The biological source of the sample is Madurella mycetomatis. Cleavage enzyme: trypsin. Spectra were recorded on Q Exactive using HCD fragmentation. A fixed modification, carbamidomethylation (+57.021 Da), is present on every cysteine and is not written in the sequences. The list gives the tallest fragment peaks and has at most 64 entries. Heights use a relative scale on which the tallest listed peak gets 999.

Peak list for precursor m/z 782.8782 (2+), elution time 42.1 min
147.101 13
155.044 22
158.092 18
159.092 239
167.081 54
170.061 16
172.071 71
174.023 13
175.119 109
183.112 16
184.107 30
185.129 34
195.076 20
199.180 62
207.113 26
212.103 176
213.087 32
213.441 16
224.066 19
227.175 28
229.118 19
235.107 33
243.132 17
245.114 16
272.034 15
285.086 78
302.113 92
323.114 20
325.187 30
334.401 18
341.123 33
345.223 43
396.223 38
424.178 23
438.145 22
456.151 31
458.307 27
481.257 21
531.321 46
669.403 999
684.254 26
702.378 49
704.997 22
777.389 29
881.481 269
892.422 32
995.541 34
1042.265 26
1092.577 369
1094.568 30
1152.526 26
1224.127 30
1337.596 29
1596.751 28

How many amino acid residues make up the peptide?
Peptide length = 14 residues.

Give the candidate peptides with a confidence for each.
GNWDPNPDPNIAVR 99%

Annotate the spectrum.
175.119 = y1 +R | 345.223 = y3 +AV | 458.307 = y4 +I | 669.403 = y6 +PN | 881.481 = y8 +PD | 1092.577 = y10 +PN | 172.071 = b2 +GN | 158.092 = y1-NH3 | 155.044 = b2-NH3 | 341.123 = b3-NH3 | 456.151 = b4-NH3 | 184.107 = PN-CO internal | 185.129 = IA internal | 212.103 = PN internal | 213.087 = DP internal | 302.113 = WD internal | 325.187 = PNI internal | 396.223 = PNIA internal | 424.178 = DPNP internal | 159.092 = imm W

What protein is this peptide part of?
D-amino-acid oxidase (MMYC01_201618, A0A175WE37), residues 261 to 274.

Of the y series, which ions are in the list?
y1, y3, y4, y6, y8 and y10.